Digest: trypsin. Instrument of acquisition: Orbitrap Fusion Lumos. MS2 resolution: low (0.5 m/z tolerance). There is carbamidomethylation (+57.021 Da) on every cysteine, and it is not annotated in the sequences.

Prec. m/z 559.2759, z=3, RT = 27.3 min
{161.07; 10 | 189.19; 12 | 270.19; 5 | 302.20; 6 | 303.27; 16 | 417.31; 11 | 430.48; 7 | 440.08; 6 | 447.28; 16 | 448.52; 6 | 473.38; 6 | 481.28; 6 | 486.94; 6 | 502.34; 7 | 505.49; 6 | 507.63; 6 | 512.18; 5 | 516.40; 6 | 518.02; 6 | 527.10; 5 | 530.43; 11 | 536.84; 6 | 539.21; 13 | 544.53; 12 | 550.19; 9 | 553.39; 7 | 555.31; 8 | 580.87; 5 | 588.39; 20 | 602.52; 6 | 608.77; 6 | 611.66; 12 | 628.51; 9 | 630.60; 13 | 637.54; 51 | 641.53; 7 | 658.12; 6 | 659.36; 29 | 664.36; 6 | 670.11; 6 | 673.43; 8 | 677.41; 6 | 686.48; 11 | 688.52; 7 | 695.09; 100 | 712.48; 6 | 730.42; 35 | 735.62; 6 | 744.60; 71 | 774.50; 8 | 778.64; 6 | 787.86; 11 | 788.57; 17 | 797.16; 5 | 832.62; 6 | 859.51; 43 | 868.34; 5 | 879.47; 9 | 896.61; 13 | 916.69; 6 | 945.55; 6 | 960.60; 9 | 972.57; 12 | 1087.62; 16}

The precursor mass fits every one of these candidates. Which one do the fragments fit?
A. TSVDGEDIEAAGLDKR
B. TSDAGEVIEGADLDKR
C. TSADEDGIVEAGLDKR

Best fit: A
Tally of matched b and y ions: 16 for A, 6 for B and 7 for C.

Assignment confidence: 0.99
Peak annotations: 303.27 [y2], 588.39 [y5], 659.36 [y6], 730.42 [y7], 859.51 [y8], 430.48 [y8++], 972.57 [y9], 486.94 [y9++], 1087.62 [y10], 544.53 [y10++], 608.77 [y11++], 637.54 [y12++], 695.09 [y13++], 744.60 [y14++], 787.86 [y15++], 189.19 [b2], 712.48 [y7-H2O], 628.51 [y12-H2O++], 270.19 [b3-H2O], 161.07 [a2]